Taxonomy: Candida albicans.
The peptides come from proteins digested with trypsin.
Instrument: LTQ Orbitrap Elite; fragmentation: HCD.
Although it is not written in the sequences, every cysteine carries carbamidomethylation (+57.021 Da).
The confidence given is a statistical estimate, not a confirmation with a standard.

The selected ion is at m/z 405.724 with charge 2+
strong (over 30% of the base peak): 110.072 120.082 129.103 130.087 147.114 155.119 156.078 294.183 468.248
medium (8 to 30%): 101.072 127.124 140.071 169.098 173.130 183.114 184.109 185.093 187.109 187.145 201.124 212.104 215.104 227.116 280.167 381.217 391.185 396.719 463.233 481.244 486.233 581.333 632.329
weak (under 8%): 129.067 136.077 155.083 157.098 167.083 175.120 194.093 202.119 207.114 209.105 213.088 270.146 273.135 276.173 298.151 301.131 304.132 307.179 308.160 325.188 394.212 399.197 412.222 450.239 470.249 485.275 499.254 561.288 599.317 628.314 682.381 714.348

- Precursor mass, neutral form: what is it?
  Result 809.433 Da; calc: (m/z − 1.00728) × 2.

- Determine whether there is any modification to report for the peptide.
  None.

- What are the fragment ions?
  101.07 [a1], 120.08 [immonium F], 129.10 [y1-H2O], 130.09 [y1-NH3], 147.11 [y1], 173.13 [internal-IS-CO], 183.11 [internal-IS-H2O], 201.12 [internal-IS], 202.12 [a2], 212.10 [b2-H2O], 213.09 [b2-NH3], 276.17 [y2-H2O], 294.18 [y2], 325.19 [b3-H2O], 381.22 [y3], 396.72 [precursor-H2O++], 412.22 [b4-H2O], 450.24 [y4-H2O], 468.25 [y4], 499.25 [b5-H2O], 581.33 [y5], 682.38 [y6]

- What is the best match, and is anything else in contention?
  QTISSFK 99%

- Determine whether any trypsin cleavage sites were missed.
  None.